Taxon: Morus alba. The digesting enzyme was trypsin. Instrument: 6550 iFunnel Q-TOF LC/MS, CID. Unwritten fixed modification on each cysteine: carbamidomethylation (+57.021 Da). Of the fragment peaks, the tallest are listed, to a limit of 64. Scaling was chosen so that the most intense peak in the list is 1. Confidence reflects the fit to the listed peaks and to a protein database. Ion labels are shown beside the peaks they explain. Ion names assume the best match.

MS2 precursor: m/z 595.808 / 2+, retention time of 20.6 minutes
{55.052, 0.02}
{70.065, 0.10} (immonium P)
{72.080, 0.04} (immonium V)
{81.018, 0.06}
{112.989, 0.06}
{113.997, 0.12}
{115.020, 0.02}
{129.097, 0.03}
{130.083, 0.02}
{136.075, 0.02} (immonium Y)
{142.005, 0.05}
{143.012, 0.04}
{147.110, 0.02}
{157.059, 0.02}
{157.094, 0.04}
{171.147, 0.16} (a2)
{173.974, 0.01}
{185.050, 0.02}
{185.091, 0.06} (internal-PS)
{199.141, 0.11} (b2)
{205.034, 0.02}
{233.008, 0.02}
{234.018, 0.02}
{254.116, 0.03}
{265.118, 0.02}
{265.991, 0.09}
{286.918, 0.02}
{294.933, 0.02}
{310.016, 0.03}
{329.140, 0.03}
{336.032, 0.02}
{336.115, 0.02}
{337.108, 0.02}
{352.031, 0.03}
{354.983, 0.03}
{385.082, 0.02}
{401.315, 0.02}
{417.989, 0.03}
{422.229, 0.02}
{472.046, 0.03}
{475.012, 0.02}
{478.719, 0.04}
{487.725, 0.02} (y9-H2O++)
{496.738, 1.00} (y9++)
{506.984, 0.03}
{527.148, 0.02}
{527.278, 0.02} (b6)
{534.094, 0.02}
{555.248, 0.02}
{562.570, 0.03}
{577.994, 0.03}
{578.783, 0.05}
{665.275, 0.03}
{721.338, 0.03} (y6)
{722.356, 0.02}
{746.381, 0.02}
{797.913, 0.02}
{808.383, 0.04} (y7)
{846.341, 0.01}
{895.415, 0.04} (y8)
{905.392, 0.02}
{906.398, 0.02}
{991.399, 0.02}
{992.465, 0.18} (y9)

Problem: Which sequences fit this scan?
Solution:
* VVPSSGPEQYK	0.99